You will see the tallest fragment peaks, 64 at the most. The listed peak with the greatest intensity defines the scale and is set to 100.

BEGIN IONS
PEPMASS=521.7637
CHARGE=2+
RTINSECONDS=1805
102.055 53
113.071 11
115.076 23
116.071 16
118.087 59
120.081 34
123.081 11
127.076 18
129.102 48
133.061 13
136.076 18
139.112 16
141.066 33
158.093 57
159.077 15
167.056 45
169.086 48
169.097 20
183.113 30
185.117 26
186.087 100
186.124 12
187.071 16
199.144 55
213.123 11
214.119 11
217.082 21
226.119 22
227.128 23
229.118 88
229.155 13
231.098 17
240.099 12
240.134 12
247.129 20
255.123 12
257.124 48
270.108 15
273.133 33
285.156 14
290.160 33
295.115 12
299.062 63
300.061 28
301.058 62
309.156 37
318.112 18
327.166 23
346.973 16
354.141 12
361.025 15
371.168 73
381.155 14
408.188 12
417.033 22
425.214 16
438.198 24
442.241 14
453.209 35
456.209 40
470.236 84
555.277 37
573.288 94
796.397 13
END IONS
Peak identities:
118.09 → y1 +V
247.13 → y2 +E
573.29 → y6
186.09 → b2 +NA
257.12 → b3 +A
371.17 → b4 +N
470.24 → b5 +V
796.40 → b9
229.12 → y2-H2O
555.28 → y6-H2O
240.10 → b3-NH3
354.14 → b4-NH3
453.21 → b5-NH3
158.09 → a2
442.24 → a5
226.12 → int PAG
285.16 → int ANV
327.17 → int PAGT
456.21 → int PAGTE
102.06 → Imm-E
Top candidate: NAANVPAGTEV - secure
Elemental formula: C43H71N13O17
Explained intensity: 46%
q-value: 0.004
Protein's organism: Mus musculus
Order not fixed by the main ion series: N1-A2, P6-T9

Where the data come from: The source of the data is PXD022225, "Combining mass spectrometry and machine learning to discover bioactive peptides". Derived from Mus musculus. Peptidome map of seven metabolically active mouse tissues (liver, muscle, ileum, brain, pancreas, epididymal and subcutaneous fat) from four diabetes-research mouse groups: leptin receptor-deficient db/db versus db/+ on C57BL/KS, and C57BL/6J on low-fat versus high-fat diet, with 12 animals per group. The data were used to train a machine learning model that ranks candidate bioactive peptides, some of which were then tested for function. Experimental condition: material: brain; strain: C57BL/KS; genotype: Lepr db/+; health: lean control; time: age 15 weeks. The peptides were analyzed without enzymatic digestion. Note that fragmentation was by HCD.